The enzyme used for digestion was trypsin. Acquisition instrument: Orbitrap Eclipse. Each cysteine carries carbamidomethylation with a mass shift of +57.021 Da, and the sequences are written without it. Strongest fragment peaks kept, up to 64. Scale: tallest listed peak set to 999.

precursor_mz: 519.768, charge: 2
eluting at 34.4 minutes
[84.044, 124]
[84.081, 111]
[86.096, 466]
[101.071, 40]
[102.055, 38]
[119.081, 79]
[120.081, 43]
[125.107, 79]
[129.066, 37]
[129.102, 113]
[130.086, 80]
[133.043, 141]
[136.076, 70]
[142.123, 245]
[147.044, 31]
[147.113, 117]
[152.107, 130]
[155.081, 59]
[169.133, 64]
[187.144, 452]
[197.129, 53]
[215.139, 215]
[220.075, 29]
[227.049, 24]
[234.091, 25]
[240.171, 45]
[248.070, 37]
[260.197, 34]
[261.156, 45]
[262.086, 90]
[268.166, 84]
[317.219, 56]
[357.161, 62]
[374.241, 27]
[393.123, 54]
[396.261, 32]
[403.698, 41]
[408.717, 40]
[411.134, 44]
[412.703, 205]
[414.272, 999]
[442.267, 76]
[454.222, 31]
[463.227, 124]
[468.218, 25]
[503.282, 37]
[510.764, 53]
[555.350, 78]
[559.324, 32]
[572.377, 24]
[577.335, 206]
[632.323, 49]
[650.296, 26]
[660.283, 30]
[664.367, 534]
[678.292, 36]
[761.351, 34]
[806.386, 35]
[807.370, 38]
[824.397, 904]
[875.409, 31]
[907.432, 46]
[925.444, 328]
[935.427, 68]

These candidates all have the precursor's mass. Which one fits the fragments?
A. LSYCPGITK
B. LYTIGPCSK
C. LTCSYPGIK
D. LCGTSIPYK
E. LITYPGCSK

Answer: C

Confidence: 99%
Fragment annotation: [(84.08, "Imm-K-NH3"), (86.10, "Imm-L/I"), (129.10, "y1-H2O"), (130.09, "y1-NH3"), (133.04, "Imm-C(cam)"), (136.08, "Imm-Y"), (147.11, "y1"), (155.08, "internal PG"), (187.14, "a2"), (197.13, "b2-H2O"), (215.14, "b2"), (220.08, "internal CS-CO"), (234.09, "internal TC-CO"), (248.07, "internal CS"), (260.20, "y2"), (262.09, "internal TC"), (268.17, "internal PGI"), (317.22, "y3"), (357.16, "b3-H2O"), (393.12, "internal CSY-H2O"), (396.26, "y4-H2O"), (403.70, "y7-H2O++"), (411.13, "internal CSY"), (412.70, "y7++"), (414.27, "y4"), (454.22, "y8-H2O++"), (463.23, "y8++"), (510.76, "precursor-H2O++"), (577.34, "y5"), (664.37, "y6"), (806.39, "y7-H2O"), (807.37, "y7-NH3"), (824.40, "y7"), (907.43, "y8-H2O"), (925.44, "y8")]
Looks chimeric with: KLEALQNEEELNK [z=3] - y2 261.16, y3 374.24, b4 442.27, y4 503.28, b5 555.35, y5 632.32, y7 875.41